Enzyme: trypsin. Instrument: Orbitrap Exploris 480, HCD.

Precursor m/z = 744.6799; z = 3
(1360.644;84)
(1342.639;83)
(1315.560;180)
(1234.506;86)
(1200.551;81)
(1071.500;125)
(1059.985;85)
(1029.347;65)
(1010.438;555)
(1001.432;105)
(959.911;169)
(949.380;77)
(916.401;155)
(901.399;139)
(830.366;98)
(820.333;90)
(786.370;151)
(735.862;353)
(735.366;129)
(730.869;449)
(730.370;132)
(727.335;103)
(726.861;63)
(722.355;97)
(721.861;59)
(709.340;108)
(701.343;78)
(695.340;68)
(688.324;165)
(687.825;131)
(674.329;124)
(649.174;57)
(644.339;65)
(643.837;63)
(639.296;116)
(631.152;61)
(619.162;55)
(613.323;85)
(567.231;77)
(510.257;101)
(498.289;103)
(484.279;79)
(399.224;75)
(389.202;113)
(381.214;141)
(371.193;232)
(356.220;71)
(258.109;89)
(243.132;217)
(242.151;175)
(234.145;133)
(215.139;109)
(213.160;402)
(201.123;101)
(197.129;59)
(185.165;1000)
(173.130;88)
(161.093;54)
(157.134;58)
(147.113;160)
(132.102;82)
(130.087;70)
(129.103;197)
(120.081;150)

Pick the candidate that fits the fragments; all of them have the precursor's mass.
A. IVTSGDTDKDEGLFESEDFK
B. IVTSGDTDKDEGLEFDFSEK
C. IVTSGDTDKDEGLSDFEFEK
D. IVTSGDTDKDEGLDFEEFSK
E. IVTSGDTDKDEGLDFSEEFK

Pick D, IVTSGDTDKDEGLDFEEFSK.

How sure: 0.99
Ions assigned: 120.081 = imm(F), 129.103 = y1-H2O, 130.087 = y1-NH3, 147.113 = y1, 173.130 = internal-VT-CO, 185.165 = a2, 201.123 = internal-VT, 213.160 = b2, 234.145 = y2, 381.214 = y3, 510.257 = y4, 639.296 = y5, 674.329 = b7, 786.370 = y6, 830.366 = y14^2, 901.399 = y7, 916.401 = y16^2, 959.911 = y17^2, 1001.432 = y18-H2O^2, 1010.438 = y18^2, 1059.985 = y19^2, 1071.500 = y9, 1200.551 = y10, 1315.560 = y11